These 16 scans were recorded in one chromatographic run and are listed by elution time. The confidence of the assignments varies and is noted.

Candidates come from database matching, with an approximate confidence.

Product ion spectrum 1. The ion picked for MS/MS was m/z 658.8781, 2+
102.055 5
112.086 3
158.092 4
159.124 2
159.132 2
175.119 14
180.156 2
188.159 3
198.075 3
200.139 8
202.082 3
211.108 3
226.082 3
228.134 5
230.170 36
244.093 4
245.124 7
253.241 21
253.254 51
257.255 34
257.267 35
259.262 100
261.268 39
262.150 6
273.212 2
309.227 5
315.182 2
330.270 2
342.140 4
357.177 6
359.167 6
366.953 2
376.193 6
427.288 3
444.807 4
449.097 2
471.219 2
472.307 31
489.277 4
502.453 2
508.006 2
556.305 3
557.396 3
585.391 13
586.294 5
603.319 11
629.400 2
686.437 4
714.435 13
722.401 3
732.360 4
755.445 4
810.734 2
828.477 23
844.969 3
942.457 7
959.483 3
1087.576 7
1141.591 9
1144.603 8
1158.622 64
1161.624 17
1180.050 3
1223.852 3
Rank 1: K[TMT6plex]NIENINSR
Confidence: fairly high
Next best: [TMT6plex]-KNIENINSR (very low)
Annotated peaks (best match): 102.06: immonium E, 112.09: immonium R-NH3, 158.09: y1-NH3, 175.12: y1, 230.17: tag ion, 245.12: y2-NH3, 262.15: y2, 330.27: a1, 357.18: int(NIE), 359.17: y3-NH3, 376.19: y3, 471.22: int(NIEN), 472.31: b2, 489.28: y4, 557.40: a3, 585.39: b3, 586.29: y5-NH3, 603.32: y5, 686.44: a4, 714.44: b4, 732.36: y6, 828.48: b5, 942.46: y8-NH3, 959.48: y8

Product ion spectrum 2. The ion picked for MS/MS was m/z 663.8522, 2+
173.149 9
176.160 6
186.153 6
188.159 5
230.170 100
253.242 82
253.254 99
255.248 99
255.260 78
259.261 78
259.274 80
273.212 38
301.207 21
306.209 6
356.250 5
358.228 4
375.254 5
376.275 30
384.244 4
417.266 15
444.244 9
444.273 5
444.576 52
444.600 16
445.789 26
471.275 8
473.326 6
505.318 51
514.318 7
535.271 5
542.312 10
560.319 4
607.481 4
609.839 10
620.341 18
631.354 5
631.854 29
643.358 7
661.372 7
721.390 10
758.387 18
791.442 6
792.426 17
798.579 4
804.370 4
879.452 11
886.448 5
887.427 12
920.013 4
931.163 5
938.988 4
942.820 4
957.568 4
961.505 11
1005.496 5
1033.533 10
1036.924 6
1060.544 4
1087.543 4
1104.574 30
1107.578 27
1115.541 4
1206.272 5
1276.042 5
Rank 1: [TMT6plex]-AM[Oxidation]SATN[Deamidated]EK[TMT6plex]
Confidence: high
Next best: none close
Annotated peaks: 230.17: tag ion, 273.21: a1, 301.21: b1, 376.28: y1, 384.24: b2-CH4SO, 471.28: b3-CH4SO, 505.32: y2, 535.27: b3, 542.31: b4-CH4SO, 620.34: y3, 631.85: precursor-CH4SO 2+, 643.36: b5-CH4SO, 721.39: y4, 758.39: b6-CH4SO, 792.43: y5, 804.37: b6-H2O, 879.45: y6, 887.43: b7-CH4SO

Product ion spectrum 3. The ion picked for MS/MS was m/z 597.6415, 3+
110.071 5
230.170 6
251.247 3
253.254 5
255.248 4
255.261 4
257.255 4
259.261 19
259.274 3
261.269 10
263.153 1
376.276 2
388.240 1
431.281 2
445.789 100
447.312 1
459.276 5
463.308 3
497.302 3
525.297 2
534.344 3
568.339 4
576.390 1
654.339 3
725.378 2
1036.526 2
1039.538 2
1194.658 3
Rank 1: [TMT6plex]-GTHEC[Carbamidomethyl]SQDISK[TMT6plex]A
Confidence: fairly high
Next best: none close
Annotated peaks: 110.07: immonium H, 230.17: tag ion, 263.15: b3 2+, 388.24: b2, 447.31: y2, 497.30: a3, 525.30: b3, 534.34: y3, 654.34: b4

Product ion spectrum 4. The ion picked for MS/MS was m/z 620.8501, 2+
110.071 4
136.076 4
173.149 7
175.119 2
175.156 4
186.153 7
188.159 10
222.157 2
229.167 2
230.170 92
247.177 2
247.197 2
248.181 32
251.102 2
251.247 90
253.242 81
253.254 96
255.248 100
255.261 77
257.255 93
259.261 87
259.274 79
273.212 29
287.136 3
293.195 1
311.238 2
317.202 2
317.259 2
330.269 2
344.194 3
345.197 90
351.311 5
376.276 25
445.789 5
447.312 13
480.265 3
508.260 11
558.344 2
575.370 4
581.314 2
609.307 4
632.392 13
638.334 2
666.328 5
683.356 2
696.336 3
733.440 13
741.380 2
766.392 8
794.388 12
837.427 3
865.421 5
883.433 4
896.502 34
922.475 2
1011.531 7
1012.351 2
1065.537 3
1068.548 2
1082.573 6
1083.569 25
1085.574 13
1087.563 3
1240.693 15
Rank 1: [TMT6plex]-N[Deamidated]YTGQAK[TMT6plex]
Confidence: high
Next best: none close
Annotated peaks: 136.08: immonium Y, 230.17: tag ion, 317.20: a1, 345.20: b1, 376.28: y1, 447.31: y2, 480.27: a2, 508.26: b2, 558.34: y3-NH3, 575.37: y3, 581.31: a3, 609.31: b3, 632.39: y4, 638.33: a4, 666.33: b4, 733.44: y5, 766.39: a5, 794.39: b5, 837.43: a6, 865.42: b6, 896.50: y6, 1240.69: precursor

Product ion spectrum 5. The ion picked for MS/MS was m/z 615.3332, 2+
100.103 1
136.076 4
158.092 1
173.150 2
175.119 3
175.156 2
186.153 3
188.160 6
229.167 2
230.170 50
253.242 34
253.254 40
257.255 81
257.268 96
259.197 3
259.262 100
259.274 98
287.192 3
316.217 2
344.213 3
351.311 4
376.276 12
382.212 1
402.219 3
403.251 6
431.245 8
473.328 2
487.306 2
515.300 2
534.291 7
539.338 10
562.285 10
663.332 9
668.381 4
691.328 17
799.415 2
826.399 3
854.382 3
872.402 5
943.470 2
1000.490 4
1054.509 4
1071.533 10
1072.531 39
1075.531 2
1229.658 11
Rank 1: [TMT6plex]-GGSMEYK[TMT6plex]
Confidence: fairly high
Next best: none close
Annotated peaks: 136.08: immonium Y, 230.17: tag ion, 259.20: a1, 287.19: b1, 316.22: a2, 344.21: b2, 376.28: y1, 403.25: a3, 431.25: b3, 534.29: a4, 539.34: y2, 562.29: b4, 663.33: a5, 668.38: y3, 691.33: b5, 799.42: y4, 826.40: a6, 854.38: b6, 943.47: y6, 1229.66: precursor

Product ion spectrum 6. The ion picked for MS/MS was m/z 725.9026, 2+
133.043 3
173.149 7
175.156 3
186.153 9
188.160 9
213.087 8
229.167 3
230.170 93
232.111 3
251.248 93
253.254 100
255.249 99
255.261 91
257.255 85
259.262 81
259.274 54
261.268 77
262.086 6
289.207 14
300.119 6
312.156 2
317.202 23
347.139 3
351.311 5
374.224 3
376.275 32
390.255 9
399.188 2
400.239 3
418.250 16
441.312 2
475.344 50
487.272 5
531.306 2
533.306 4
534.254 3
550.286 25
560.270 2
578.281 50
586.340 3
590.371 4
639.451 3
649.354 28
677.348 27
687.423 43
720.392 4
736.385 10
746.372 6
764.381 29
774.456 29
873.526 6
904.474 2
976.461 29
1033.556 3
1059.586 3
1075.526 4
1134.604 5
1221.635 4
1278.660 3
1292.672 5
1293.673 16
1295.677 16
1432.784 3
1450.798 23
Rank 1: [TMT6plex]-STC[Carbamidomethyl]VSPDVK[TMT6plex]
Confidence: high
Next best: none close
Annotated peaks: 133.04: immonium C(cam), 230.17: tag ion, 289.21: a1, 300.12: int(SPD), 312.16: int(PDV), 317.20: b1, 347.14: int(C[Carbamidomethyl]VS), 376.28: y1, 390.26: a2, 399.19: int(VSPD), 400.24: b2-H2O, 418.25: b2, 475.34: y2, 550.29: a3, 560.27: b3-H2O, 578.28: b3, 590.37: y3, 649.35: a4, 677.35: b4, 687.42: y4, 736.39: a5, 746.37: b5-H2O, 764.38: b5, 774.46: y5, 873.53: y6, 976.46: b7, 1033.56: y7, 1075.53: b8, 1134.60: y8, 1450.80: precursor

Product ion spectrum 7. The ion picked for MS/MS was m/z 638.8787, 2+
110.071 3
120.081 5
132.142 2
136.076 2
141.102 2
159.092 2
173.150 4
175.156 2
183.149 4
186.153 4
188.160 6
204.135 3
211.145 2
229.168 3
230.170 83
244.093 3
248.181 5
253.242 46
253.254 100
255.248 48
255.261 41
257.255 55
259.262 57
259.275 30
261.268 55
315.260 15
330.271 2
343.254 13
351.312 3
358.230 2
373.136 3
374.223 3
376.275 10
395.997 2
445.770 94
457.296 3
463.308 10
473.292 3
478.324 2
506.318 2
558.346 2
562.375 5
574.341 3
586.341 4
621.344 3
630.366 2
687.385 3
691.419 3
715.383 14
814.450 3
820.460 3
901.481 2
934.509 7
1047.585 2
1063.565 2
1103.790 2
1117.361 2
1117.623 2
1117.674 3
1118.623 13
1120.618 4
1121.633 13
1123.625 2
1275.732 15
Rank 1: not identified

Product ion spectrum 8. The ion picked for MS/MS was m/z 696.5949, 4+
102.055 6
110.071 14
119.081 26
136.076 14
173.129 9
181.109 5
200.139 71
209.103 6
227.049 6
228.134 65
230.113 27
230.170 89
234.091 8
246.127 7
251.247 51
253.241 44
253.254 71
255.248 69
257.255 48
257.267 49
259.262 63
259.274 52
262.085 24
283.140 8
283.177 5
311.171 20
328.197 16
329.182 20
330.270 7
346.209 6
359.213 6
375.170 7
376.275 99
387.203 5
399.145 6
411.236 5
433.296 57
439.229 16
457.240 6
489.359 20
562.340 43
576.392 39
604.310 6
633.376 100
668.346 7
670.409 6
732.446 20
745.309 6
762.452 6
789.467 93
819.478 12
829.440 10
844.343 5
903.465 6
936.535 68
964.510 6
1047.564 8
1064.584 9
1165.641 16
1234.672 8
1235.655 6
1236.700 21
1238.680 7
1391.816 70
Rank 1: TC[Carbamidomethyl]ITC[Carbamidomethyl]HAPNK[TMT6plex]EMYEGGESIK[TMT6plex]
Confidence: fairly high
Next best: none close
Annotated peaks: 102.06: immonium E, 110.07: immonium H, 136.08: immonium Y, 230.17: tag ion, 234.09: a2, 262.09: b2, 375.17: b3, 376.28: y1, 489.36: y2, 576.39: y3, 762.45: y5, 819.48: y6, 844.34: b7

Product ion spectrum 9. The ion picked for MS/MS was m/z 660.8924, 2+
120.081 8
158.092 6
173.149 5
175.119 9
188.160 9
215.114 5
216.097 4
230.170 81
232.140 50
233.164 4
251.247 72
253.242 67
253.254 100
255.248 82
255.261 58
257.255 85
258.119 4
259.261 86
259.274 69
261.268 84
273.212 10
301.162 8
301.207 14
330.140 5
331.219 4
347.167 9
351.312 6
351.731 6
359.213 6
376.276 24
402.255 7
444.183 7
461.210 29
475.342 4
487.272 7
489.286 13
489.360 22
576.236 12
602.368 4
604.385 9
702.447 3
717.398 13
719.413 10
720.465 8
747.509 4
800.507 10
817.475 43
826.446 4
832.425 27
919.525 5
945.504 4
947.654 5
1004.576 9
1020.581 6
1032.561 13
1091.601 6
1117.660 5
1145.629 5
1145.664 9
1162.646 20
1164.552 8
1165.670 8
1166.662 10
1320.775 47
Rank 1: [TMT6plex]-ATSIDDLK[TMT6plex]
Confidence: fairly high
Next best: none close
Annotated peaks: 230.17: tag ion, 273.21: a1, 301.21: b1, 376.28: y1, 402.26: b2, 489.29: b3, 489.36: y2, 602.37: b4, 604.39: y3, 717.40: b5, 719.41: y4, 832.43: b6, 919.53: y6, 945.50: b7, 1020.58: y7, 1320.78: precursor

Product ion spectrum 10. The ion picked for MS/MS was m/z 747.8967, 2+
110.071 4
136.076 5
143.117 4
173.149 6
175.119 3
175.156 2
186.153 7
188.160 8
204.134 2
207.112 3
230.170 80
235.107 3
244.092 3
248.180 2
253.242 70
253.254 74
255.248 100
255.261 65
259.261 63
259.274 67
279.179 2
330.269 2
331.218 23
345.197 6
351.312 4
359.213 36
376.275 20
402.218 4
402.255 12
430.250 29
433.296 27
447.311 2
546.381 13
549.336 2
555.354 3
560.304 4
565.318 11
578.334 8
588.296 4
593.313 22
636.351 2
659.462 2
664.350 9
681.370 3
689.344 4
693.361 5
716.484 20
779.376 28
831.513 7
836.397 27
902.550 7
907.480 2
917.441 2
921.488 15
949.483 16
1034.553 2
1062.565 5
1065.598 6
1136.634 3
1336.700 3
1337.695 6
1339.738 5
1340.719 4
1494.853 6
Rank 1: [TMT6plex]-DGWTLN[Deamidated]SDK[TMT6plex]
Confidence: fairly high
Next best: none close
Annotated peaks: 230.17: tag ion, 345.20: b1, 376.28: y1, 402.22: b2, 560.30: a3, 578.33: y3, 588.30: b3, 689.34: b4, 693.36: y4

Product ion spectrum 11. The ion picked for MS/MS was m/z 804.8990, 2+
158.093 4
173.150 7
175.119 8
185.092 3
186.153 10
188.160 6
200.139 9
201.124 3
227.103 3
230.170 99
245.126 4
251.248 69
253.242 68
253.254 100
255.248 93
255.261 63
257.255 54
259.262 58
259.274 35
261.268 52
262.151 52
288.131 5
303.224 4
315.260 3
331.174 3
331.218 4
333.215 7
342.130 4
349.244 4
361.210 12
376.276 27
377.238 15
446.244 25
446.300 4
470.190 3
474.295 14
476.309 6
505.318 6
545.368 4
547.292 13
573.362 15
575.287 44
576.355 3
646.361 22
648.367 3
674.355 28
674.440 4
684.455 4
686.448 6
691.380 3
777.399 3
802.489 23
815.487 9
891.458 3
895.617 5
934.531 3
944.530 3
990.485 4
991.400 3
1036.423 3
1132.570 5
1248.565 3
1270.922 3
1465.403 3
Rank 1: [TMT6plex]-MLVIEEC[Carbamidomethyl]QN[Deamidated]SR
Confidence: fairly high
Next best: none close
Annotated peaks: 158.09: y1-NH3, 175.12: y1, 230.17: tag ion, 245.13: y2-NH3, 262.15: y2, 333.22: a1, 361.21: b1, 446.30: a2, 474.30: b2, 545.37: a3, 573.36: b3, 686.45: b4, 815.49: b5, 944.53: b6

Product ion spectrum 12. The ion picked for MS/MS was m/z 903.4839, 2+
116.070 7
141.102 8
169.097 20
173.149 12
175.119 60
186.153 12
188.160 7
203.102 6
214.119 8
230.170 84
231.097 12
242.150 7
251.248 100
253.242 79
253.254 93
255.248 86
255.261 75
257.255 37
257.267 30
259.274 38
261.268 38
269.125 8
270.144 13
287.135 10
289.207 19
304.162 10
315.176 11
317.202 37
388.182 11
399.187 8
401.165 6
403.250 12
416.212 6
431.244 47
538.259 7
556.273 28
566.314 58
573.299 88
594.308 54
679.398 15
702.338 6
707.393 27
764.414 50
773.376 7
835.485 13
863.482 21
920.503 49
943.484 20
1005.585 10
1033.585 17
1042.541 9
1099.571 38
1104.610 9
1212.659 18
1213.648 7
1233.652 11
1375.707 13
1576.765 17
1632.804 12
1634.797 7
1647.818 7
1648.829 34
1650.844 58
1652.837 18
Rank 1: [TMT6plex]-SNYLGVGLAEPATER
Confidence: high
Next best: none close
Annotated peaks: 141.10: int(PA-CO), 169.10: int(PA), 175.12: y1, 203.10: int(TE-CO), 214.12: int(GVG), 230.17: tag ion, 231.10: int(TE), 242.15: int(GLA), 270.14: int(PAT), 287.14: y2-NH3, 289.21: a1, 304.16: y2, 317.20: b1, 388.18: y3-NH3, 399.19: int(EPAT), 403.25: a2, 431.24: b2, 556.27: y5-NH3, 566.31: a3, 573.30: y5, 594.31: b3, 679.40: a4, 702.34: y6, 707.39: b4, 764.41: b5, 773.38: y7, 835.49: a6, 863.48: b6, 920.50: b7, 943.48: y9, 1005.59: a8, 1033.59: b8, 1042.54: y10, 1099.57: y11, 1212.66: y12, 1375.71: y13

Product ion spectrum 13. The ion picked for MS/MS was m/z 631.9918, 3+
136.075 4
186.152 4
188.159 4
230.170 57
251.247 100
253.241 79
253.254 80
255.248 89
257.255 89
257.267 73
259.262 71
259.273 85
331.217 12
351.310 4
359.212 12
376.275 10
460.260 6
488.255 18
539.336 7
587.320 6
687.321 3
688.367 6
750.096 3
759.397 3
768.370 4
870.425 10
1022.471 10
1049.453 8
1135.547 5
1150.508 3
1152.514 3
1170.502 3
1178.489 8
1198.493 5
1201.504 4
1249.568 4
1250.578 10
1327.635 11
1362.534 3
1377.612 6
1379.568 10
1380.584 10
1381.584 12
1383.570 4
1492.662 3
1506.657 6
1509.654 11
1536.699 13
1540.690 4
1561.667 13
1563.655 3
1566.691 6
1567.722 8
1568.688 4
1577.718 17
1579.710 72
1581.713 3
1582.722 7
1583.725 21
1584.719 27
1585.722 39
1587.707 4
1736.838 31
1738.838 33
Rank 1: [TMT6plex]-EEVTALGGSMEYK[TMT6plex] with a sodium ion in place of a proton (+21.982 Da) (unlocalised)
Confidence: low
Next best: none close
Annotated peaks: 136.08: immonium Y, 230.17: tag ion, 331.22: a1, 359.21: b1, 376.28: y1, 460.26: a2, 488.26: b2, 539.34: y2, 587.32: b3, 688.37: b4, 759.40: b5, 768.37: y12 2+, 1022.47: y7, 1135.55: y8

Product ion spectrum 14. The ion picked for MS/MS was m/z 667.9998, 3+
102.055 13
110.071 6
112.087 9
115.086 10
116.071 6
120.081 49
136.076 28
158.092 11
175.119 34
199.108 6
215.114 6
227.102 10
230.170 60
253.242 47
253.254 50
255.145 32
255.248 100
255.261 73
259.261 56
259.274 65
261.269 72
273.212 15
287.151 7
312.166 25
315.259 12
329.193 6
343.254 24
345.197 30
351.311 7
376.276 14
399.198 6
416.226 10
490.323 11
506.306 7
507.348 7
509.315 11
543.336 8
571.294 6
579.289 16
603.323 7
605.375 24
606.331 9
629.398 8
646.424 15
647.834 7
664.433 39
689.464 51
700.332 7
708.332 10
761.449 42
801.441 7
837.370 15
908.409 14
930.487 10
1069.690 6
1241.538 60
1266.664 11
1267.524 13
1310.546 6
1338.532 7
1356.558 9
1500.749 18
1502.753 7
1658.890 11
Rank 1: [TMT6plex]-IFRN[Deamidated]GEFAEEYSGPR
Confidence: high
Next best: none close
Annotated peaks: 102.06: immonium E, 112.09: immonium R-NH3, 120.08: immonium F, 136.08: immonium Y, 158.09: y1-NH3, 175.12: y1, 230.17: tag ion, 255.15: y2-NH3, 312.17: y3-NH3, 315.26: a1, 329.19: y3, 343.25: b1, 399.20: y4-NH3, 416.23: y4, 490.32: b2, 579.29: y5, 629.40: b3-NH3, 646.42: b3, 647.83: b9 2+, 708.33: y6, 761.45: b4, 801.44: b5-NH3, 837.37: y7, 908.41: y8, 930.49: b6-NH3, 1241.54: y11, 1356.56: y12

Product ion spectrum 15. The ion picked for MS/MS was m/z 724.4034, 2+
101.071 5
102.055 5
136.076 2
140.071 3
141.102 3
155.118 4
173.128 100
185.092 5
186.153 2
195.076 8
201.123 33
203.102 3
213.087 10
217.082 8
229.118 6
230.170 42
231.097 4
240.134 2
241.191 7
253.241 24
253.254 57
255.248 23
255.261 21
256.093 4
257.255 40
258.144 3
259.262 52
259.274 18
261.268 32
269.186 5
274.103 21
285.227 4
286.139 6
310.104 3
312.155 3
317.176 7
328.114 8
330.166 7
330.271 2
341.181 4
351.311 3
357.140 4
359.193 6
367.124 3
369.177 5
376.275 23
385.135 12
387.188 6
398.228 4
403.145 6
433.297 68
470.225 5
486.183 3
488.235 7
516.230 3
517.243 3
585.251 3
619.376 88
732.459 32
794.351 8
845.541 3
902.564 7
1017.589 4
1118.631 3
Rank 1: TVETDGLIWGK[TMT6plex]
Confidence: high
Next best: none close
Annotated peaks: 102.06: immonium E, 173.13: a2, 201.12: b2, 203.10: int(ET-CO), 213.09: int(ET-H2O), 217.08: int(TD), 229.12: int(VE), 230.17: tag ion, 231.10: int(ET), 256.09: int(TDG-H2O), 274.10: int(TDG), 286.14: int(DGL), 312.16: b3-H2O, 330.17: b3, 376.28: y1, 387.19: int(TDGL), 403.15: int(ETDG), 433.30: y2, 585.25: b6-H2O, 619.38: y3, 732.46: y4, 845.54: y5, 902.56: y6, 1017.59: y7, 1118.63: y8

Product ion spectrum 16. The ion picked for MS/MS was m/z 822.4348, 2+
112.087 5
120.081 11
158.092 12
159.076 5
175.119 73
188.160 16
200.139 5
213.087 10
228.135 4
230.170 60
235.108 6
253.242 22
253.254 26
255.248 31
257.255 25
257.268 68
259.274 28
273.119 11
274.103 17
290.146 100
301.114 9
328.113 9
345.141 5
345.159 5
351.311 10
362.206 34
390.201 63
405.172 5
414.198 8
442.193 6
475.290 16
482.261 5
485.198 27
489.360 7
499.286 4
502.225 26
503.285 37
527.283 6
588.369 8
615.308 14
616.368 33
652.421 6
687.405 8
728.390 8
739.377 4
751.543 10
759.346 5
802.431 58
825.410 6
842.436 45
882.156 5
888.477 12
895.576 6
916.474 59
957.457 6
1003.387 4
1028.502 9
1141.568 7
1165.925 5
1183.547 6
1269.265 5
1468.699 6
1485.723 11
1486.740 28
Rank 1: [TMT6plex]-C[Carbamidomethyl]LLADNILPDDR
Confidence: high
Next best: none close
Annotated peaks: 112.09: immonium R-NH3, 158.09: y1-NH3, 175.12: y1, 200.14: int(NI-CO), 213.09: int(PD), 228.14: int(NI), 230.17: tag ion, 273.12: y2-NH3, 290.15: y2, 301.11: int(ADN), 328.11: int(PDD), 362.21: a1, 390.20: b1, 405.17: y3, 414.20: int(LADN), 475.29: a2, 485.20: y4-NH3, 502.23: y4, 503.29: b2, 588.37: a3, 615.31: y5, 616.37: b3, 687.41: b4, 728.39: y6, 802.43: b5, 825.41: y7-NH3, 842.44: y7, 888.48: a6, 916.47: b6, 957.46: y8, 1028.50: y9

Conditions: The sample derives from Mytilus galloprovincialis. Proteins were cut into peptides with trypsin. Acquired on LTQ Orbitrap Elite.